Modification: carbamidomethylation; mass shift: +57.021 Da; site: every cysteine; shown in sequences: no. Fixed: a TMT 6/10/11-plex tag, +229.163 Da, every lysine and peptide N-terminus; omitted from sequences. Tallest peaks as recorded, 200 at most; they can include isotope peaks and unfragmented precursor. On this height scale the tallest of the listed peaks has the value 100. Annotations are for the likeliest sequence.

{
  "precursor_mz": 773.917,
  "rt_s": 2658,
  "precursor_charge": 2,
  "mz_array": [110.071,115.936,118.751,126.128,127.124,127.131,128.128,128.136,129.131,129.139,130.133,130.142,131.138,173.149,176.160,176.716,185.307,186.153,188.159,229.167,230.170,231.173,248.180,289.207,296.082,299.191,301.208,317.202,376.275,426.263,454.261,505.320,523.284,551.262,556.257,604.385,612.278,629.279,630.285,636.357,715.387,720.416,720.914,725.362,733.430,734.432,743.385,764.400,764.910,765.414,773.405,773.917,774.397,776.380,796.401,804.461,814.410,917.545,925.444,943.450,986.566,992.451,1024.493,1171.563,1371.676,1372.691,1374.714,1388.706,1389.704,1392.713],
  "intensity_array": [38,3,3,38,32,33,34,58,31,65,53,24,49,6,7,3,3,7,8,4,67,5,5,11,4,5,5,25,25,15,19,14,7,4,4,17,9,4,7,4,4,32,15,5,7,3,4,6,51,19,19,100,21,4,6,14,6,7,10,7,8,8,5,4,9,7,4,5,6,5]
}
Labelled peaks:
  773.917 precursor^2+
  230.170 cleaved tag
  129.139 reporter ion
  128.136 reporter ion
  130.133 reporter ion
  764.910 precursor-H2O^2+
  131.138 reporter ion
  126.128 reporter ion
  110.071 Imm-H
  128.128 reporter ion
  127.131 reporter ion
  127.124 reporter ion
  129.131 reporter ion
  317.202 b1
  376.275 y1
  130.142 reporter ion
  765.414 precursor-H2O^2+ isotope
  604.385 y3
  804.461 y5
  505.320 y2
  289.207 a1
  925.444 b6-H2O
  612.278 b3-H2O
  943.450 b6
  917.545 y6
  630.285 b3
  733.430 y4
  814.410 b5
  796.401 b5-H2O
  231.173 cleaved tag isotope
  725.362 b4-H2O
  1024.493 b7-H2O
  1171.563 b8
  734.432 y4 isotope
Interpretation: SH(ox)CIAEVEK
Confidence: 90%
Modified residues: oxidation on H2 | Calculated monoisotopic mass: 1545.8227 Da | Source protein: Albumin (ALB, P02769) | Precursor neutral mass: 1545.819 Da | Residues the ladder does not order: H2-C3

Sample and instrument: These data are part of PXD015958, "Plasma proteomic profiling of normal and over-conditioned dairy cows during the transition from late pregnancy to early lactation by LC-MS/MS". Sample origin: Bos taurus. Digestion protease: trypsin. Mass spectrometer: Q Exactive Plus.